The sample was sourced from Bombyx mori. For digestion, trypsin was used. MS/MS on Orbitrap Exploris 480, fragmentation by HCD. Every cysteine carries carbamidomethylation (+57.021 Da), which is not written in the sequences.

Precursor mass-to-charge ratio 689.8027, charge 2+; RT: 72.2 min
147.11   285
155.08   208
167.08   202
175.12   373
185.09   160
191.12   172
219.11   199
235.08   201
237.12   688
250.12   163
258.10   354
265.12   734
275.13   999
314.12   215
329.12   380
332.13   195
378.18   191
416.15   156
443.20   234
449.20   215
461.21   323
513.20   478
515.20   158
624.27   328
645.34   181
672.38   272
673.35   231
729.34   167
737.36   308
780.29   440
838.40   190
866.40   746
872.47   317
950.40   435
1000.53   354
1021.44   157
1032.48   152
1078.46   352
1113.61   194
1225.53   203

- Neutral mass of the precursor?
  With 1.00728 as the proton mass, (m/z − 1.00728) × 2 = 1377.591 Da.

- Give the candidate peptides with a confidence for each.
  HHWYLEPSM[+15.9949]Y - 99%

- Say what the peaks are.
  m/z 329.12: y2
m/z 416.15: y3
m/z 513.20: y4
m/z 275.13: b2
m/z 461.21: b3
m/z 624.27: b4
m/z 737.36: b5
m/z 866.40: b6
m/z 265.12: y2-CH4SO
m/z 449.20: y4-CH4SO
m/z 443.20: b3-H2O
m/z 1032.48: b8-H2O
m/z 838.40: a6
m/z 332.13: int(PSM[+15.9949])

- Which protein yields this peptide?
  Low molecular mass lipoprotein PBMHP-6 (P09334), residues 195 to 204; it is shared, with other genes numbering 1.

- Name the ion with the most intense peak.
  The ion b2 gives the peak at m/z 275.13; it corresponds to the first 2 residues (HH), charge 1+.

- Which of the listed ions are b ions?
  b2, b3, b4, b5 and b6.